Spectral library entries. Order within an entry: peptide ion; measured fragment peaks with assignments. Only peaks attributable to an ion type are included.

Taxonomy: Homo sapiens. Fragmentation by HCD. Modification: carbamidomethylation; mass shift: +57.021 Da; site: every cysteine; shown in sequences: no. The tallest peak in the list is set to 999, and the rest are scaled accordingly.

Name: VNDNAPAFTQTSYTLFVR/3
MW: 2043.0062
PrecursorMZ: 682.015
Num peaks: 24
120.082 651 imm F
136.077 309 imm Y
169.098 380 internal-AP
175.120 285 y(1)
212.105 121 internal-TQ-H2O
214.120 226 b(2)
230.079 232 internal-ND
230.114 214 internal-TQ
274.190 144 y(2)
316.168 177 internal-PAF
415.158 263 internal-NDNA
421.259 353 y(3)
497.199 180 b(5)-NH3
514.229 438 b(5)
534.346 282 y(4)
548.799 132 y(9)-H2O++
635.392 710 y(5)
756.901 388 y(13)-H2O++
798.457 665 y(6)
812.361 124 b(8)-NH3
885.489 887 y(7)
986.537 999 y(8)
1097.577 183 y(9)-NH3
1114.595 296 y(9)
Probability correct: 0.99

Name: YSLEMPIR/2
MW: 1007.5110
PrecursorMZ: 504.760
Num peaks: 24
136.076 938 imm Y
173.129 21 internal-SL-CO
175.119 126 y(1)
201.124 106 internal-SL
215.139 62 internal-LE-CO
223.108 487 a(2)
233.093 95 b(2)-H2O
243.134 147 internal-LE
251.103 491 b(2)
330.166 40 internal-SLE
346.177 201 b(3)-H2O
364.188 46 b(3)
379.716 150 y(6)++
385.256 378 y(3)
465.236 37 a(4)
493.229 81 b(4)
495.759 75 parent-H2O++
496.253 110 parent-NH3++
516.297 683 y(4)
627.330 21 y(5)-H2O
645.340 838 y(5)
758.424 999 y(6)
827.446 84 y(7)-H2O
845.458 651 y(7)
Probability correct: 0.90

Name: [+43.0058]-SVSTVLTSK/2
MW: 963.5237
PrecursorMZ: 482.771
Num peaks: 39
103.051 117 a(1)
129.103 83 y(1)-H2O
130.087 34 y(1)-NH3
131.046 157 b(1)
147.113 85 y(1)
159.114 763 internal-VS-CO
161.093 33 internal-ST-CO
171.077 54 internal-ST-H2O
173.129 30 internal-TV-CO
187.109 179 internal-VS
189.088 75 internal-ST
201.124 58 internal-TV
202.119 26 a(2)
212.104 413 b(2)-H2O
213.161 36 internal-VL
215.140 42 internal-LT
216.135 70 y(2)-H2O
230.114 90 b(2)
234.146 267 y(2)
270.146 279 internal-VST-H2O
288.157 154 internal-VST
296.198 33 internal-TVL-H2O
299.137 68 b(3)-H2O
314.209 60 internal-TVL
317.184 54 y(3)-H2O
335.194 547 y(3)
359.213 21 y(7)-H2O++
400.185 69 b(4)-H2O
401.241 102 internal-STVL
430.268 82 y(4)-H2O
448.279 385 y(4)
499.253 29 b(5)-H2O
529.337 43 y(5)-H2O
547.348 253 y(5)
630.384 51 y(6)-H2O
648.396 272 y(6)
717.418 116 y(7)-H2O
735.429 999 y(7)
834.498 104 y(8)
Probability correct: 0.99

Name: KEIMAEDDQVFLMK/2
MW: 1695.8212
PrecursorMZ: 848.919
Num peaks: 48
120.081 262 imm F
129.103 999 y(1)-H2O
130.087 171 y(1)-NH3
147.113 335 y(1)
201.087 44 internal-AE
215.140 77 internal-EI-CO
217.137 143 internal-IM-CO
233.165 51 internal-FL-CO
240.135 548 b(2)-H2O
241.118 140 b(2)-NH3
243.134 42 internal-EI
244.093 48 internal-DQ
245.133 42 internal-IM
258.146 355 b(2)
260.143 94 y(2)-H2O
261.161 43 internal-FL
278.154 417 y(2)
343.236 46 a(3)
353.220 262 b(3)-H2O
354.205 43 b(3)-NH3
359.120 117 internal-DDQ
371.230 289 b(3)
374.174 34 internal-EIM
391.238 286 y(3)
458.188 37 b(8)-NH3++
484.263 37 b(4)-H2O
502.272 166 b(4)
538.307 453 y(4)
573.309 112 b(5)
637.382 108 y(5)
702.347 49 b(6)
748.407 87 y(6)-NH3
765.432 121 y(6)
817.378 52 b(7)
880.465 91 y(7)
932.398 37 b(8)
995.488 138 y(8)
1060.465 110 b(9)
1124.536 168 y(9)
1159.525 157 b(10)
1195.569 344 y(10)
1306.605 44 b(11)
1326.613 254 y(11)
1419.683 34 b(12)
1439.687 170 y(12)
1550.749 35 b(13)
1551.719 38 y(13)-NH3
1568.724 42 y(13)
Probability correct: 0.99

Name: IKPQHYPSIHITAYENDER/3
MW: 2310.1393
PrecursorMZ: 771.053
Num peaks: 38
110.071 460 imm H
136.076 69 imm Y
175.119 244 y(1)
185.092 37 internal-PS
198.124 34 internal-PQ-CO
223.155 91 internal-IH-CO
226.119 235 internal-PQ
242.186 75 b(2)
251.150 120 internal-IH
266.125 35 internal-QH
273.135 154 internal-HY-CO
287.135 41 y(2)-NH3
301.129 242 internal-HY
304.161 579 y(2)
363.178 239 internal-PQH
435.234 60 internal-PSIH
526.241 238 internal-PQHY
533.231 95 y(4)
548.316 44 internal-PSIHI
587.330 80 b(5)-NH3
601.326 77 b(10)++
604.355 33 b(5)
624.287 95 y(10)++
662.274 74 y(5)
690.655 44 y(17)+++
772.869 103 y(13)++
825.338 252 y(6)
854.403 101 y(14)++
896.373 267 y(7)
922.929 67 y(15)++
951.496 57 b(8)
997.422 999 y(8)
1035.486 101 y(17)++
1064.593 115 b(9)
1110.507 387 y(9)
1247.564 184 y(10)
1447.679 45 y(12)
1544.734 343 y(13)
Probability correct: 0.99

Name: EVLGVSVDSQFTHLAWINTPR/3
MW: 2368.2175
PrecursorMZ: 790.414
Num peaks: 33
171.112 44 internal-LG
187.107 66 internal-VS
201.122 511 a(2)
211.106 57 b(2)-H2O
213.158 38 internal-VL
216.096 122 internal-SQ
228.133 181 internal-IN
229.117 333 b(2)
272.169 46 y(2)
324.190 224 b(3)-H2O
363.166 137 internal-SQF
373.219 39 y(3)
381.211 71 b(4)-H2O
399.222 53 b(4)
487.257 130 y(4)
498.290 50 b(5)
600.343 189 y(5)
776.893 44 y(13)-H2O++
784.396 39 parent-H2O+++
785.905 200 y(13)++
786.423 288 y(6)
843.419 328 y(14)++
857.454 414 y(7)
892.946 308 y(15)++
927.460 123 y(16)-H2O++
936.468 999 y(16)++
970.537 149 y(8)
985.999 107 y(17)++
1014.518 384 b(10)
1071.051 226 y(19)++
1107.604 180 y(9)
1208.654 232 y(10)
1355.713 180 y(11)
Probability correct: 0.99